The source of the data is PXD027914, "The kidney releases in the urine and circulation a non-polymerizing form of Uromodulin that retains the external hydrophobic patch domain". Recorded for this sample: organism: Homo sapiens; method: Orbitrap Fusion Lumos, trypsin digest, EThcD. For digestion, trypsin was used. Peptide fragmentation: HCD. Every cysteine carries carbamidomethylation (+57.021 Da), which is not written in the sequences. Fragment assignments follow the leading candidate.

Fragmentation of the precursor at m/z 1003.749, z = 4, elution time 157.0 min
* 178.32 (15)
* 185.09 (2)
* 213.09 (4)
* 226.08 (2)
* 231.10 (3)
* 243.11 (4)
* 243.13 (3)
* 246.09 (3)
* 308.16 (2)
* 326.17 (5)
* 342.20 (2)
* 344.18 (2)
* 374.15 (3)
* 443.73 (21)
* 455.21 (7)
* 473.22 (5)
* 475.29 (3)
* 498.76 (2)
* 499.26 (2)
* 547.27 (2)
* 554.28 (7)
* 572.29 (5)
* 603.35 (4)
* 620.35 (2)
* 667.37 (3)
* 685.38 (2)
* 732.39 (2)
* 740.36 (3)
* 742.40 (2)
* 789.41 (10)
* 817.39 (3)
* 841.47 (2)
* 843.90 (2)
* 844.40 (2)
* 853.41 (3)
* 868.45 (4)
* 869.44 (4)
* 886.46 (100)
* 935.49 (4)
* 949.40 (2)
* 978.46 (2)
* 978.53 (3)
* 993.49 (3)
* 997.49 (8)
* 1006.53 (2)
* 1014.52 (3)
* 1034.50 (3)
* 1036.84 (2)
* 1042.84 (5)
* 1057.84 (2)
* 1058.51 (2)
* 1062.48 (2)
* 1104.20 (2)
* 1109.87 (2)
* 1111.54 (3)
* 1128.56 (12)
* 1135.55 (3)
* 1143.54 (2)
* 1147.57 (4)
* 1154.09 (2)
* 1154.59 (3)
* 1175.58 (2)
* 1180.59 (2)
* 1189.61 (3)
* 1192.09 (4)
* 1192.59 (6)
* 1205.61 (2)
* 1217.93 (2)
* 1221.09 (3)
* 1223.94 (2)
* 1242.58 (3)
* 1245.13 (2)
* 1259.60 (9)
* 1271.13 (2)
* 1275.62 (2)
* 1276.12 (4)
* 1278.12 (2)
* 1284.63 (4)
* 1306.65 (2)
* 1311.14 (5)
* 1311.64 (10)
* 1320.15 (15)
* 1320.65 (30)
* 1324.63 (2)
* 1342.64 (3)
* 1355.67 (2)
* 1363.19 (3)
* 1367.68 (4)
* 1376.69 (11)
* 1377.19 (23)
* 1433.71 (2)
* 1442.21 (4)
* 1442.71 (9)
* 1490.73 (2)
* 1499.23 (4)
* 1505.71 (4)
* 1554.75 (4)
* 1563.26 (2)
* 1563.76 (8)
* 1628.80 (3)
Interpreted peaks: {"475.29": "y4", "603.35": "y5", "732.39": "y6", "789.41": "y7", "886.46": "y8", "443.73": "y8^2+", "1014.52": "y9", "1128.56": "y10", "1259.60": "y11", "1628.80": "y15", "1154.09": "y21^2+", "1189.61": "y22^2+", "231.10": "b2", "344.18": "b3", "473.22": "b4", "572.29": "b5", "685.38": "b6", "742.40": "b7", "841.47": "b8", "978.53": "b9", "1342.64": "b12", "1505.71": "b13", "817.39": "b14^2+", "1135.55": "b20^2+", "1192.09": "b21^2+", "1284.63": "b23^2+", "1320.15": "b24^2+", "1376.69": "b25^2+", "1442.21": "b26^2+", "1499.23": "b27^2+", "1563.26": "b28^2+", "868.45": "y8-H2O", "869.44": "y8-NH3", "997.49": "y9-NH3", "498.76": "y9-H2O^2+", "1111.54": "y10-NH3", "1242.58": "y11-NH3", "1355.67": "y12-NH3", "1554.75": "y14-NH3", "1180.59": "y22-H2O^2+", "1245.13": "y23-NH3^2+", "213.09": "b2-H2O", "326.17": "b3-H2O", "455.21": "b4-H2O", "554.28": "b5-H2O", "667.37": "b6-H2O", "1324.63": "b12-H2O", "843.90": "b15-H2O^2+", "1058.51": "b19-NH3^2+", "1275.62": "b23-H2O^2+", "1276.12": "b23-NH3^2+", "1311.14": "b24-H2O^2+", "1311.64": "b24-NH3^2+", "1367.68": "b25-H2O^2+", "1433.71": "b26-NH3^2+", "1490.73": "b27-NH3^2+", "243.11": "internal-NQ", "243.13": "internal-LE", "246.09": "internal-MN", "342.20": "internal-LEV", "374.15": "internal-MNQ", "499.26": "y9-H2O^2+ isotope", "844.40": "b15-H2O^2+ isotope", "1154.59": "y21^2+ isotope", "1192.59": "b21^2+ isotope", "1320.65": "b24^2+ isotope", "1377.19": "b25^2+ isotope", "1442.71": "b26^2+ isotope", "1563.76": "b28^2+ isotope"}
Candidate sequences:
* ETLEVLGVHCFGYQASEIVHIGQAIMNQPGEQNTLK as its M+1 isotope [90%]
Elemental formula: C175H276N48O56S2; Calculated mass: 4009.9666 Da; Backbone bonds with an ion: 24 of 35